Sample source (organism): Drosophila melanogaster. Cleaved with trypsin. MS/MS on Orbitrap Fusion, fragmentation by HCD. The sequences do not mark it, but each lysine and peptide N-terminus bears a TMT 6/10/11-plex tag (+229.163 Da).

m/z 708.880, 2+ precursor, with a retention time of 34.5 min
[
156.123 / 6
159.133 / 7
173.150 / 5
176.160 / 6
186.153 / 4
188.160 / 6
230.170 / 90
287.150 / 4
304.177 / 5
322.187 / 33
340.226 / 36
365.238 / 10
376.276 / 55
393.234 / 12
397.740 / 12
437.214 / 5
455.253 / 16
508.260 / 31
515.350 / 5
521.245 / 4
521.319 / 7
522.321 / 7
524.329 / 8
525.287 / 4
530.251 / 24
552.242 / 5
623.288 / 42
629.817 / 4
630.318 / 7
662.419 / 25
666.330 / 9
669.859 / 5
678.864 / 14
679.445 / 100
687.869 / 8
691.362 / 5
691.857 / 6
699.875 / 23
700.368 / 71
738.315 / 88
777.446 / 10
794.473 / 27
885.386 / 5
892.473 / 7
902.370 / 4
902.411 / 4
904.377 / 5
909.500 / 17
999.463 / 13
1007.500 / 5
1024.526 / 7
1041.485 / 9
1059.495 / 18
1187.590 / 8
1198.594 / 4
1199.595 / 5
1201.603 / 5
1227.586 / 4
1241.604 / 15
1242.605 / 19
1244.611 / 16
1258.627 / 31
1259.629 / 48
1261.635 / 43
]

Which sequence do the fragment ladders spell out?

A neutral mass of 1415.745 Da follows from the precursor at m/z 708.880 with charge 2+.

y series, reading in from the C-terminus, initial value water plus a proton (19.018):
y1 376.276: +357.258 = K(+229.16)
y3 679.445: +303.169 = tentatively F + R, order unknown
y4 794.473: +115.028 = D
y5 909.500: +115.027 = D
y6 1024.526: +115.026 = D
Beyond the last y ion, up to the whole peptide (MH+): 392.23 = Y with the terminal +229.16

b ladder, starting at 1.007 for a proton, read from the N-terminus:
b1 393.234: +392.227 = Y with the terminal +229.16
b2 508.260: +115.026 = D
b3 623.288: +115.028 = D
b4 738.315: +115.027 = D
b5 885.386: +147.071 = F
b6 1041.485: +156.099 = R
The whole peptide (MH+ - H2O) lies 357.26 above the last b ion, matching K(+229.16)

We match the spectrum to YDDDFRK, calculated mass 1415.745 Da.

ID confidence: confident, 99%
Interpreted peaks: y3 at 679.445, intact tag at 230.170, b4 at 738.315, parent-NH3++ at 700.368, y1 at 376.276, b3 at 623.288, b2 at 508.260, y4 at 794.473, y3-NH3 at 662.419, parent-H2O++ at 699.875, y5 at 909.500, y5++ at 455.253, y4++ at 397.740, b1 at 393.234, a1 at 365.238, y4-NH3 at 777.446, b6 at 1041.485, y6 at 1024.526, y5-NH3 at 892.473, internal FR at 304.177, y2-NH3 at 515.350, y6-NH3 at 1007.500, b5 at 885.386, b6++ at 521.245